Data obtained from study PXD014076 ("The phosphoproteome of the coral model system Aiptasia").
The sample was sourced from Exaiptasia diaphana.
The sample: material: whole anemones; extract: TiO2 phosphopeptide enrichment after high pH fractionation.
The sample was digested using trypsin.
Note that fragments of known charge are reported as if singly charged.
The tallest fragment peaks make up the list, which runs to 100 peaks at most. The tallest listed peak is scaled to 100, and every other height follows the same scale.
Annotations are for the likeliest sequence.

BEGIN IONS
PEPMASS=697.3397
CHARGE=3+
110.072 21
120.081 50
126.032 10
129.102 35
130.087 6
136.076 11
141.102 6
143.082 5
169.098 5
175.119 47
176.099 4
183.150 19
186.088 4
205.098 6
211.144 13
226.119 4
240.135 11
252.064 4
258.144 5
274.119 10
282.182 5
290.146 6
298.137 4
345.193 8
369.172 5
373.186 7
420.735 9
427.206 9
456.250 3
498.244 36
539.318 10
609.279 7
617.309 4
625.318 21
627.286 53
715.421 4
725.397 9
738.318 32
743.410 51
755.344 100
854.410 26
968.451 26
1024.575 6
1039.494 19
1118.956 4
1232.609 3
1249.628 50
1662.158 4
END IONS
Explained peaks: 175.119 = y1 +R, 290.146 = y2 +D, 427.206 = y3 +H, 498.244 = y4 +A, 627.286 = y5 +E, 755.344 = y6 +Q, 854.410 = y7 +V, 968.451 = y8 +N, 1039.494 = y9 +A, 1249.628 = y11 +PL, 625.318 = y11^2, 205.098 = b2 +FG, 609.279 = y5-H2O, 738.318 = y6-NH3, 369.172 = y6-H2O^2, 1232.609 = y11-NH3, 274.119 = b3-H3PO4, 373.186 = b4-H3PO4, 743.410 = b7-H3PO4, 420.735 = b8-H3PO4^2, 1024.575 = b10-H3PO4, 183.150 = IP-CO internal, 186.088 = AN internal, 211.144 = IP internal, 240.135 = EK-H2O internal, 258.144 = EK internal, 282.182 = PLA internal, 110.072 = H immonium, 120.081 = F immonium
Best candidate: FGS[Phospho]VEKIPLANVQEAHDR
Estimated confidence: 0.99
Could also be: none
Formula: C88H141N26O31P; Precursor mass error: -1.0 ppm; Cleavages seen: 11 of 17; From protein: Enoyl reductase (ER) domain-containing protein (A0A913XCW5); Residues: 322-339; Protein's organism: Exaiptasia diaphana; Residues whose order the peaks leave open: F1-G2, S3-I7, P8-L9